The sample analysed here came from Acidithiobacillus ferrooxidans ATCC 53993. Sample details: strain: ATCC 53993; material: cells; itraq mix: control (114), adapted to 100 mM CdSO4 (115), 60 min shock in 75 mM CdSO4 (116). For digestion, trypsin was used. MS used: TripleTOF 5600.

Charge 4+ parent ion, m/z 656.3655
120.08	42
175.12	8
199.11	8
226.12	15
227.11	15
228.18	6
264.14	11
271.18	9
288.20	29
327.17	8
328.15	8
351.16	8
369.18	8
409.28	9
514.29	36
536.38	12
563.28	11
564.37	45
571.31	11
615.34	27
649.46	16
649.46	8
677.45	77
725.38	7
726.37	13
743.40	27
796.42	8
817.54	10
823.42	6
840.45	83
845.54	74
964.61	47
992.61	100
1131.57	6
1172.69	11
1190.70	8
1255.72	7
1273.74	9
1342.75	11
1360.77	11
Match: [iTRAQ4plex]-FK[iTRAQ4plex]LPAFPTTSIGSFPQTPEIR
Confidence in the match: 99%
Theoretical neutral mass: 2621.4461 Da; Precursor error: -5.0 ppm; Source protein: 5-methyltetrahydropteroyltriglutamate--homocysteine methyltransferase (metE, B5ELU7); Measured neutral mass: 2621.433 Da; Order not fixed by the main ion series: F1-K2, P4-A5, P7-T8, T9-I11, G12-F14, P18-E19
Labelled peaks:
| m/z | ion |
|---|---|
| 120.08 | immonium F |
| 175.12 | y1 |
| 271.18 | y2-17 |
| 288.20 | y2 |
| 327.17 | PQT internal |
| 514.29 | y4 |
| 536.38 | a2 |
| 564.37 | b2 |
| 615.34 | y5 |
| 649.46 | a3 |
| 677.45 | b3 |
| 725.38 | y6-18 |
| 726.37 | y6-17 |
| 743.40 | y6 |
| 817.54 | a5 |
| 823.42 | y7-17 |
| 840.45 | y7 |
| 845.54 | b5 |
| 964.61 | a6 |
| 992.61 | b6 |
| 1131.57 | y10 |
| 1172.69 | b8-18 |
| 1190.70 | b8 |
| 1273.74 | b9-18 |
| 1360.77 | b10-18 |